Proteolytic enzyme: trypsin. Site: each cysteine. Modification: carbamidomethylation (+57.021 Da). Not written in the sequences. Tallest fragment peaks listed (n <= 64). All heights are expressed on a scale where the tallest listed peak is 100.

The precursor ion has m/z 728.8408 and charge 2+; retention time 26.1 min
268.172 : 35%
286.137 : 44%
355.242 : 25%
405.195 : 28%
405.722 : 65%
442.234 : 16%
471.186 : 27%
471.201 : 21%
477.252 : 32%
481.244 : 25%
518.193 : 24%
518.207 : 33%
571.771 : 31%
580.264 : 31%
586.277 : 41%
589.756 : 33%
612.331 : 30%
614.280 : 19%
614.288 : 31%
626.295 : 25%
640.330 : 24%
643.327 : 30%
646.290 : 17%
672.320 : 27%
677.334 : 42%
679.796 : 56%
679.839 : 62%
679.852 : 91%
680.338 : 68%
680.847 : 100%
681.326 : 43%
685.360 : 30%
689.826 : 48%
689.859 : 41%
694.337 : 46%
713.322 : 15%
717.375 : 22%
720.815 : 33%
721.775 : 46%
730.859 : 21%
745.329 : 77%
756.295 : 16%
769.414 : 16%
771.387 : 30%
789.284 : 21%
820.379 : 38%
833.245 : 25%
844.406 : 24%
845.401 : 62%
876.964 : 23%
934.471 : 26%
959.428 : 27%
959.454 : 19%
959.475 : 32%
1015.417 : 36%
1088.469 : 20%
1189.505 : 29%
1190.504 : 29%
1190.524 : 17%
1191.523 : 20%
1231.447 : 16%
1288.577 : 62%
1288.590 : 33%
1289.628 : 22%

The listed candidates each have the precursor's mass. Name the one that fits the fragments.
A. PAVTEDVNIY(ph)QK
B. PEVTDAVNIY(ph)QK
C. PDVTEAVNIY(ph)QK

A
Ion matches (b and y): 7 for A, 3 for B and 3 for C.

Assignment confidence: near certain
Labelled peaks: [(471.201, "y7-H2O²⁺"), (518.207, "y3"), (679.852, "prec-H3PO4²⁺"), (694.337, "b7-H2O"), (745.329, "y5"), (844.406, "y6"), (959.428, "y7"), (1088.469, "y8"), (1189.505, "y9"), (1190.504, "y9 iso1"), (1288.577, "y10")]